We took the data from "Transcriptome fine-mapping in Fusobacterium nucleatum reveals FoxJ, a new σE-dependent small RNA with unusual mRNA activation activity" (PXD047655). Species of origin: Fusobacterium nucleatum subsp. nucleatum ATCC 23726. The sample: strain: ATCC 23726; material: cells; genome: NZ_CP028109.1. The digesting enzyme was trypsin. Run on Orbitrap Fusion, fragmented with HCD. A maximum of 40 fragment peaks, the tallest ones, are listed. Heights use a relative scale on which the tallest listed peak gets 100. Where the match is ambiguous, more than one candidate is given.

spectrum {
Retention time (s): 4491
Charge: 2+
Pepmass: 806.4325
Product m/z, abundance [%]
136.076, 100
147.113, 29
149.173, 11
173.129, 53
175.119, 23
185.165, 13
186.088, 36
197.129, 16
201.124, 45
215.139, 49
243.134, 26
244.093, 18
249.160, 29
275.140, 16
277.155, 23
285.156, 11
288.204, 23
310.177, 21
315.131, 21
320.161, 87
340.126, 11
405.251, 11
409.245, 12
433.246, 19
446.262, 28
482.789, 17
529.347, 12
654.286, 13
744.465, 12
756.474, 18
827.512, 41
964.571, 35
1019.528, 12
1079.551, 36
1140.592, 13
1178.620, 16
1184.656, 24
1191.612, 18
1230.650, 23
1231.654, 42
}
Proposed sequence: ANELGYHAQVILAGR
Match confidence: 99%
Modified residues: none
Theoretical neutral mass: 1610.8529 Da
Precursor error: -1.5 ppm
Intensity explained: 31%
Cleavages seen: 8 of 14
From protein: Nucleotide sugar dehydrogenase (wbtE, D5RFH2)
Position in protein: 272-286
Protein's organism: Fusobacterium nucleatum
Observed mass: 1610.850 Da
Residues whose order the peaks leave open: A1-N2, G5-Y6, Q9-V10, I11-G14
Ion assignments:
136.076 immonium Y
827.512 y8
186.088 b2
964.571 y9
1184.656 y11
175.119 y1
315.131 b3
756.474 y7
482.789 y9++
529.347 y5
Likely co-fragmented peptide: GVYLVGNSAQNVVYK, 2+, precursor 805.93. Ions: y1 147.113, y2 310.177, b3 320.161, y3 409.245, b4 433.246, y10 1079.551, y11 1178.620